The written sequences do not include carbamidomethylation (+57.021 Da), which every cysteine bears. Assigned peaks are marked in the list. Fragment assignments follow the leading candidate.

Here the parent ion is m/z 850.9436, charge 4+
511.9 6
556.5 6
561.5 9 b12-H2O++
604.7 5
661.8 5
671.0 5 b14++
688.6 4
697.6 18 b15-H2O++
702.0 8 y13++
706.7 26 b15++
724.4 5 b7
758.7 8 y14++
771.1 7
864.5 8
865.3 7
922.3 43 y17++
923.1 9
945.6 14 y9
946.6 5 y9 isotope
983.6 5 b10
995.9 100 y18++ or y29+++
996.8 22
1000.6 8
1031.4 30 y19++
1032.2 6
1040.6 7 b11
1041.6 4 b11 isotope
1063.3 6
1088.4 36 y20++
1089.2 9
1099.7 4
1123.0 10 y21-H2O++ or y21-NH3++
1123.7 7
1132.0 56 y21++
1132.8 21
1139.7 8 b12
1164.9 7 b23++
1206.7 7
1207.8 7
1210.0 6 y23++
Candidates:
  LTDSHGLTGTGVSNAFDVILDTIKPVITAGEMK 90%
Modifications: none
Molecular formula: C149H246N38O50S
Calculated mass: 3399.7596 Da
Precursor mass error: -4.2 ppm
Backbone bonds with an ion: 12 of 32
Species: Bdellovibrio bacteriovorus
Neutral mass: 3399.745 Da
Order taken from the database: L1-L7, T8-T10, D17-I19, D21-I23, P25-K33

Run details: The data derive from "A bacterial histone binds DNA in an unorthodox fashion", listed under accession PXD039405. Sample details: organism: Bdellovibrio bacteriovorus; material: cells; extract: sucrose gradient top fraction (soluble cytosolic proteins); method: LTQ Orbitrap Velos, CID, 120 min stepped gradient. Enzyme used for proteolysis: trypsin. Fragmentation was carried out by CID. MS2 resolution: low (0.5 m/z tolerance).